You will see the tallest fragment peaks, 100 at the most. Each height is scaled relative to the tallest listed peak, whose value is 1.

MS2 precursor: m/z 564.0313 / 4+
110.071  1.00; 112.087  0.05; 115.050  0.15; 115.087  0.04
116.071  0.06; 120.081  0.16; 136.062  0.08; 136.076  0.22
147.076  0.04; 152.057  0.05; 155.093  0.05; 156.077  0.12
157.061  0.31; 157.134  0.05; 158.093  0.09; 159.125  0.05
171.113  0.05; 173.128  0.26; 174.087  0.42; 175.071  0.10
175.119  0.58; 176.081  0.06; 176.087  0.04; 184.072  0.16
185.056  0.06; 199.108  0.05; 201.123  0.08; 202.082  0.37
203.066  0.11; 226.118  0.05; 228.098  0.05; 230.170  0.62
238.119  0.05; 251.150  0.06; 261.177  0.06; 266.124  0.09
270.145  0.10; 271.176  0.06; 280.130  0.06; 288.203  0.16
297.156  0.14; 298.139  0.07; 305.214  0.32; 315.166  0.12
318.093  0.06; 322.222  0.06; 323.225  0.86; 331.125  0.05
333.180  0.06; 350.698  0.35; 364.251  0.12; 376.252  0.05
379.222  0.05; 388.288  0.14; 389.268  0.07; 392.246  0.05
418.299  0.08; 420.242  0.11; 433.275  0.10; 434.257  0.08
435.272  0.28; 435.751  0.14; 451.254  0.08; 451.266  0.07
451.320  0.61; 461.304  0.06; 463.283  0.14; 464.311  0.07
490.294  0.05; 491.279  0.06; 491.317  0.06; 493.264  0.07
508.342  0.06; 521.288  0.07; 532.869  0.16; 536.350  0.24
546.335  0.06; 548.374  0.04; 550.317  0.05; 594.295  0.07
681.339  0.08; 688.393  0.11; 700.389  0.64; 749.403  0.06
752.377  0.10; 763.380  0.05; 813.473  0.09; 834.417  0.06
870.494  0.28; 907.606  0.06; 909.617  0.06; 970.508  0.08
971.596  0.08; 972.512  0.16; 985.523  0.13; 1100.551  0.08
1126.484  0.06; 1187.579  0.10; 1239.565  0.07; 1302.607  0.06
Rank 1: [TMTpro]-NSIASSSDSDDGLHQFLR
Match probability: 99%
Mods: a TMTpro tag on the N-terminus
Calculated mass: 2252.0994 Da
Precursor mass error: -1.5 ppm
Intensity explained: 34%
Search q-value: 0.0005
From protein: Popeye domain-containing protein 1 (POPDC1, Q8NE79)
Species: Homo sapiens
Precursor neutral mass: 2252.096 Da
Order not shown by the fragments: N1-S7, H14-Q15
Identified fragments: 110.071 [imm(H)]; 700.389 [y5]; 175.119 [y1]; 350.698 [y5++]; 305.214 [tag ion]; 435.272 [y3]; 870.494 [y7]; 288.203 [y2]; 120.081 [imm(F)]; 435.751 [y7++]; 985.523 [y8]; 1187.579 [y10]; 158.093 [y1-NH3]; 813.473 [y6]; 1100.551 [y9]; 493.264 [y8++]; 594.295 [y10++]; 271.176 [y2-NH3]; 1302.607 [y11]; 318.093 [DSD internal]; 112.087 [imm(R-NH3)]

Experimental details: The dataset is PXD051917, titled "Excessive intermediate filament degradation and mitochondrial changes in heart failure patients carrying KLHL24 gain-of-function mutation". Taxon: Homo sapiens. Cardiomyocytes were lysed in SDS, reduced, alkylated, digested with trypsin, labelled with TMTpro, pooled and split into 20 high-pH fractions. FFPE heart tissue was digested label-free. Both were run on nanoLC C18 with Orbitrap Exploris 480 DDA. Proteins were cut into peptides with trypsin. Mass spectrometer: Orbitrap Exploris 480. Fragmentation method: HCD.